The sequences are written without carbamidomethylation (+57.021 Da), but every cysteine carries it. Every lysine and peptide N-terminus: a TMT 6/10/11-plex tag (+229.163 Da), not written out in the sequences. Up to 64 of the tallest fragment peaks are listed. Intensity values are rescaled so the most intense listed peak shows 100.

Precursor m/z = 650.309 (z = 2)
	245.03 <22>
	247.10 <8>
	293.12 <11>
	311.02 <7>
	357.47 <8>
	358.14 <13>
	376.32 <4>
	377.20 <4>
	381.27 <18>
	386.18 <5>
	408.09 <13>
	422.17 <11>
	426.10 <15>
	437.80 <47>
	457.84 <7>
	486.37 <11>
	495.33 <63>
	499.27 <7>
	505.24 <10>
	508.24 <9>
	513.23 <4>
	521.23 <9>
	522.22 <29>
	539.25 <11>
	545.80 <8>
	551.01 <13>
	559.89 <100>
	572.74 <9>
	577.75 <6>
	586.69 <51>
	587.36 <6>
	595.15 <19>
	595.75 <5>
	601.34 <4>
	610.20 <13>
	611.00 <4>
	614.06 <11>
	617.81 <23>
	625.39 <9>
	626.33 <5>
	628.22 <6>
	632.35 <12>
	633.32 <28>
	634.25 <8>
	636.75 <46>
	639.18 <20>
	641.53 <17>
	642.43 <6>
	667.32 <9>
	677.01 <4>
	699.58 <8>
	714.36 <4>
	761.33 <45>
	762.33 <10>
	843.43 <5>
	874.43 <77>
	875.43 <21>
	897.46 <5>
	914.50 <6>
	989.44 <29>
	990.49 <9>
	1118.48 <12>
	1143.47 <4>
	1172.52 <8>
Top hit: M[Oxidation]QQQLDEY
Confidence: 99%
Modified residues: oxidation on M1
Chemical formula: C52[13C]4H87N12[15N]O20S
Calculated monoisotopic mass: 1298.6016 Da
Bonds covered: 7 of 7
Protein: Prelamin-A/C (Lmna, P48678)
Species: Mus musculus
Neutral mass: 1298.603 Da
Residues the ladder does not order: none
Annotation:
311.02 → y2
426.10 → y3
539.25 → y4
667.32 → y5
377.20 → b1
505.24 → b2
633.32 → b3
761.33 → b4
874.43 → b5
989.44 → b6
1118.48 → b7
293.12 → y2-H2O
408.09 → y3-H2O
641.53 → precursor-H2O^2
634.25 → b3 isotope
762.33 → b4 isotope
875.43 → b5 isotope
990.49 → b6 isotope

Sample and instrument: The sample originates from Mus musculus. The study tests whether alternative complement pathway factor B (Cfb) is needed for sub-RPE deposit formation in Efemp1 R345W knock-in mice, a model with features of age-related macular degeneration. Eye proteomes from aged mice of different genotypes were compared by TMT11 multiplexed quantitative proteomics. All runs are fractions of one pooled labelled sample. Whole eyes minus lens; reduction, alkylation, ethanol-chloroform precipitation, trypsin digestion, TMT11 labelling, pooled, high-pH reversed-phase fractionation into 12 fractions, SPS-MS3 on Orbitrap Fusion Lumos. Cleavage enzyme: trypsin. Peptides were fragmented with CID and the spectra were recorded on Orbitrap Fusion Lumos. Low-resolution MS/MS; allow 0.5 m/z on fragment masses.